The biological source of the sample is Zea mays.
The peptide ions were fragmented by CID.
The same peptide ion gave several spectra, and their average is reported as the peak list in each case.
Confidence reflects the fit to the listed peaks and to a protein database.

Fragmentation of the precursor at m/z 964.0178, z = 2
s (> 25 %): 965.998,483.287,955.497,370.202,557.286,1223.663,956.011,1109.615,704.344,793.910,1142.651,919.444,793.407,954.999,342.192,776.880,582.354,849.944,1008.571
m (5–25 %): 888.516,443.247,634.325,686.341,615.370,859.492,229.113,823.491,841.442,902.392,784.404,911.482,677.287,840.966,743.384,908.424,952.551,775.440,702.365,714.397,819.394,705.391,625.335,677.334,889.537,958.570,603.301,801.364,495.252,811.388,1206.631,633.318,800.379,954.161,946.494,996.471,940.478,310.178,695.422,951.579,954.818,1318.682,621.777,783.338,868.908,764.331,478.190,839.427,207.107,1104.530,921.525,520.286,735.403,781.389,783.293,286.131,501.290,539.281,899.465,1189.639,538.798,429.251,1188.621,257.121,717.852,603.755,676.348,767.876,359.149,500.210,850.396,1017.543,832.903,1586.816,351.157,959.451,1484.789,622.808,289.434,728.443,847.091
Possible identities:
1. DLLTGGFNTGQQLVLITH: 0.99
Mods: none | Calculated monoisotopic mass: 1926.0211 Da | Backbone bonds with an ion: 15 of 17 | Order not shown by the fragments: D1-L2, T17-H18
Peak labels:
b2 229.113
y2 257.121
b3 342.192
y3 370.202
b4 443.247
y4 483.287
b6-H2O 539.281
b6 557.286
y5 582.354
a7 676.348
y12-NH3^2 677.334
b7-H2O 686.341
y6 695.422
b7 704.344
y13-H2O^2 705.391
y13^2 714.397
y15-H2O^2 784.404
y15^2 793.407
y15^2 iso1 793.910
b8-H2O 800.379
b8-NH3 801.364
y7 823.491
y16-H2O^2 840.966
y16-NH3^2 841.442
y16^2 849.944
b9-NH3 902.392
b9 919.444
y8 951.579
prec-H2O^2 954.999
prec-NH3^2 955.497
prec-NH3^2 iso1 956.011
b10-NH3 959.451
y9 1008.571
b11 1104.530
y10 1109.615
y11-NH3 1206.631
y11 1223.663
y14 1484.789